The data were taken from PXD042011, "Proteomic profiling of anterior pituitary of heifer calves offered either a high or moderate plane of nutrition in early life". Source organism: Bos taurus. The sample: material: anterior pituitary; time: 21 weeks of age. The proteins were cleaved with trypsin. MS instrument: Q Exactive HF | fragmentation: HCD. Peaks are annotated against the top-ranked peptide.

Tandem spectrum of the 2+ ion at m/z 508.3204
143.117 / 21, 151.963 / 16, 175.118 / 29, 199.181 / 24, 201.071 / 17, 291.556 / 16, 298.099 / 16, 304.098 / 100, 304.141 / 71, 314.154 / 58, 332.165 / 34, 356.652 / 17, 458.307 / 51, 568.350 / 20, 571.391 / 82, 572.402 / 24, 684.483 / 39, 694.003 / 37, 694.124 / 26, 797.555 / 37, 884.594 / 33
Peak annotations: {"y5": 571.39, "b3-H2O": 314.15, "y4": 458.31, "y6": 684.48, "y7": 797.56, "b3": 332.17, "y8": 884.59, "y1": 175.12, "b2-H2O": 201.07}
Likeliest peptide: MSLILGLLR (confidence 0.99)
PTMs: none
Chemical formula: C46H86N12O11S
Calculated monoisotopic mass: 1014.6260 Da
Precursor mass error: +0.3 ppm
Bond coverage: 6 of 8
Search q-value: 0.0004
Neutral mass: 1014.626 Da
Specificity: one end was not made by the enzyme
Order taken from the database: G6-L8